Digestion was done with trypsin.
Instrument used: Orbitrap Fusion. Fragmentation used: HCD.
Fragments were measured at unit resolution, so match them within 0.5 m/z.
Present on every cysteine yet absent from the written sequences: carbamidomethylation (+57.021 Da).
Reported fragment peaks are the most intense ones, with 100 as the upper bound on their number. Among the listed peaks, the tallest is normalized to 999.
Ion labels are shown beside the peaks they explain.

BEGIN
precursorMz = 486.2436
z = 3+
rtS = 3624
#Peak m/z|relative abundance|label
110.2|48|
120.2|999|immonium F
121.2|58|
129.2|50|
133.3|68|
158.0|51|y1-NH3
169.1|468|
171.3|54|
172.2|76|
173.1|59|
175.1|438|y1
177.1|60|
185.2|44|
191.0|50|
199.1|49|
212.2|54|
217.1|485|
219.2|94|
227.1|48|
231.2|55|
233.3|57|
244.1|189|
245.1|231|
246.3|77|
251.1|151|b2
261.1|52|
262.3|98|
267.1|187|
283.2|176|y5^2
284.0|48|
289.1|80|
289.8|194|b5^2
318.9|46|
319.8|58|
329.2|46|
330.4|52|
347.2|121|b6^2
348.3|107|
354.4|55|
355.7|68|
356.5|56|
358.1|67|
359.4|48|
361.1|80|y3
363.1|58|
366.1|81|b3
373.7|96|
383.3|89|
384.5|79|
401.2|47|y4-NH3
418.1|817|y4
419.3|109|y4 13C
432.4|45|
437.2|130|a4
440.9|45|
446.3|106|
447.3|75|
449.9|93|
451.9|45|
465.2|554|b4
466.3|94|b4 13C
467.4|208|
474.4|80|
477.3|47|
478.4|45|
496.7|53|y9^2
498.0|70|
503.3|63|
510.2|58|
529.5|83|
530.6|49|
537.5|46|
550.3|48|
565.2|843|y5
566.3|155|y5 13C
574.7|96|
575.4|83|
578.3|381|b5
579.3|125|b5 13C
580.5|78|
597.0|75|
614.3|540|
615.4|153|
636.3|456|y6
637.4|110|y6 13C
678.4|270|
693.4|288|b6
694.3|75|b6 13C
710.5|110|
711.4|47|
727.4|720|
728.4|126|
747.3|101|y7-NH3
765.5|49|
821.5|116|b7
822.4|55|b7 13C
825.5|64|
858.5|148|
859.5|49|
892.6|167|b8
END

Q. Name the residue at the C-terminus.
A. It is arginine (R).

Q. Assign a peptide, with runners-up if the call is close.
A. HLDVLDQAFGADR, high